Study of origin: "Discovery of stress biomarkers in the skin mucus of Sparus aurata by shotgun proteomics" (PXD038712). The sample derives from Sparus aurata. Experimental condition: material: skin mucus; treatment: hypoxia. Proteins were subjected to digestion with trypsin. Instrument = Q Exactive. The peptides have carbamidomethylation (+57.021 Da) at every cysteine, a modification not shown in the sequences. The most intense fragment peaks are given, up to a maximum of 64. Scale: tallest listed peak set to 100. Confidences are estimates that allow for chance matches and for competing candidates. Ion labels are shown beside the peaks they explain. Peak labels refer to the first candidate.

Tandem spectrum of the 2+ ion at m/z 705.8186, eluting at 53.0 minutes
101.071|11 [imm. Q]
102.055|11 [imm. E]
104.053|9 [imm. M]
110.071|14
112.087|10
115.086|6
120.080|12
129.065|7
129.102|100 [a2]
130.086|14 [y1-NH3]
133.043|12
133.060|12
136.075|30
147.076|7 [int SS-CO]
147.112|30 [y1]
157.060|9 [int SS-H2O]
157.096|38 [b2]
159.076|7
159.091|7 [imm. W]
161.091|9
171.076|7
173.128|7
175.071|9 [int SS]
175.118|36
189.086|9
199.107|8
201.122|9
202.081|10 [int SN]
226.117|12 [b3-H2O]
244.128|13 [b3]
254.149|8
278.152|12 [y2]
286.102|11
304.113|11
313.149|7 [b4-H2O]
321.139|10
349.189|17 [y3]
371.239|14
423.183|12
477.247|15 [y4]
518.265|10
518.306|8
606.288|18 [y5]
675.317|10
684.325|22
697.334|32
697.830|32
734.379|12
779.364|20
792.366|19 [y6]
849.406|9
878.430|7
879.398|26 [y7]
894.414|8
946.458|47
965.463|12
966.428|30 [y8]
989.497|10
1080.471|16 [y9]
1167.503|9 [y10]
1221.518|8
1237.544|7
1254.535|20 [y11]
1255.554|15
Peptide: GVSSNSSWEQAMK [firm, 99%]
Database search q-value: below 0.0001
Neutral mass: 1409.623 Da